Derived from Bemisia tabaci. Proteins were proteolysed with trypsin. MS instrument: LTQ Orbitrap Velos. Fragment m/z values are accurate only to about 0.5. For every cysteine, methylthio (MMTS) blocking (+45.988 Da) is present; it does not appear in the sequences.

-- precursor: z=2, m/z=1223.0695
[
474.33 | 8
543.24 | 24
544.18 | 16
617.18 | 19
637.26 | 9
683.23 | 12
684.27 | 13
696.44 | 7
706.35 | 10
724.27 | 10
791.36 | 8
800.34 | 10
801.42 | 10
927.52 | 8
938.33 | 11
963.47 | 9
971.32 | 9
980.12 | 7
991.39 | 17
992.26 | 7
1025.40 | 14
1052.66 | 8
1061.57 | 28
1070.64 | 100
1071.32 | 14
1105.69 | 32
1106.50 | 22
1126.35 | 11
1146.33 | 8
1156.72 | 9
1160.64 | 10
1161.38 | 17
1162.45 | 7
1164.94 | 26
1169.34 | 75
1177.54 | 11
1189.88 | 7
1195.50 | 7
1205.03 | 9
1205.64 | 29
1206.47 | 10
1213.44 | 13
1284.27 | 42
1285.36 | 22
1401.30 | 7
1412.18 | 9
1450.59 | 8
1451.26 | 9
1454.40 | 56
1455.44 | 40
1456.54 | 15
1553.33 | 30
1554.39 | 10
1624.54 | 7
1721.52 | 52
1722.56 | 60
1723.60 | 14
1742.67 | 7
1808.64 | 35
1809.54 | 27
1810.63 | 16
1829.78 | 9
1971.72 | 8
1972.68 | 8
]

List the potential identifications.
YAAPAYSPAVGIASTSFSSPHSNY
Probability: 99%

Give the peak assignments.
y(5)+ at 617.18, b(6)+ at 637.26, b(7)+ at 724.27, y(7)+ at 791.36, y(8)+ at 938.33, b(10)+ at 991.39, b(10)+ isotope at 992.26, y(9)+ at 1025.40, y(21)++ at 1070.64, y(22)++ at 1105.69, y(10)+ at 1126.35, b(12)+ at 1161.38, b(12)+ isotope at 1162.45, y(11)-H2O+ at 1195.50, y(11)+ at 1213.44, y(12)+ at 1284.27, y(12)+ isotope at 1285.36, y(14)+ at 1454.40, y(14)+ isotope at 1455.44, y(15)+ at 1553.33, y(15)+ isotope at 1554.39, y(16)+ at 1624.54, y(17)+ at 1721.52, y(17)+ isotope at 1722.56, y(18)+ at 1808.64, y(18)+ isotope at 1809.54, y(19)+ at 1971.72, y(19)+ isotope at 1972.68